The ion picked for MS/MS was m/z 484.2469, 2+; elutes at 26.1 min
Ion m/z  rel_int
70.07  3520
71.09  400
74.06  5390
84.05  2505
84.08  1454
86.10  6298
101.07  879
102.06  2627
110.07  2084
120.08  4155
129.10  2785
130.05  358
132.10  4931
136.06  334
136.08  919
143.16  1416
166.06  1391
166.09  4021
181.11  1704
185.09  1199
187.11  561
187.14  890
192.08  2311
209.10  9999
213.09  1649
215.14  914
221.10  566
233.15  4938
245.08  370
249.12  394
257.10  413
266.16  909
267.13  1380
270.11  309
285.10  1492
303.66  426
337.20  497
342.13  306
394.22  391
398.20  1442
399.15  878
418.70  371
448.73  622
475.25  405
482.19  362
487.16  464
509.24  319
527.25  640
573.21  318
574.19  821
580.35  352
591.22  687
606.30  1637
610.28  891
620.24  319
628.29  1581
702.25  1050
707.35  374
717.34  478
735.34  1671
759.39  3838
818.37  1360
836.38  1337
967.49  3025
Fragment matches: 132.10 is y1 +L, 233.15 is y2 +T, 759.39 is y7, 448.73 is y8 2+ +H, 209.10 is b2 +AH, 337.20 is b3 +K, 394.22 is b4 +G, 606.30 is b6 +PD, 303.66 is b6 2+, 735.34 is b7 +E, 836.38 is b8 +T, 418.70 is b8 2+, 215.14 is y2-H2O, 717.34 is b7-H2O, 181.11 is a2, 707.35 is a7, 475.25 is parent-H2O 2+, 967.49 is parent, 185.09 is internal-PD-CO, 213.09 is internal-PD, 245.08 is internal-DE, 266.16 is internal-HK, 270.11 is internal-GPD, 342.13 is internal-PDE, 398.20 is internal-KGPD, 399.15 is internal-GPDE, 70.07 is imm. P, 74.06 is imm. T, 84.05 is imm. E-H2O, 84.08 is imm. K-NH3, 86.10 is imm. L/I, 102.06 is imm. E, 110.07 is imm. H
First choice: AHKGPDETL, probability 0.99
Chemical formula: C41H66N12O15
Calculated monoisotopic mass: 966.4771 Da
Precursor mass error: +2.3 ppm
Matched intensity: 67%
Cleavages seen: 7 of 8
From protein: Bifunctional phosphoribosylaminoimidazole carboxylase/phosphoribosylaminoimidazole succinocarboxamide synthetase (PAICS, P22234)
Location: 302-310
Measured neutral mass: 966.479 Da
Residues whose order the peaks leave open: P5-D6

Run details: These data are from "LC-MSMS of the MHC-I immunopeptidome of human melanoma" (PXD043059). Source species: Homo sapiens. Experimental condition: extract: MHC class I immunoprecipitated peptides. The workflow contained no protease digestion step. For these measurements the instrument was orbitrap.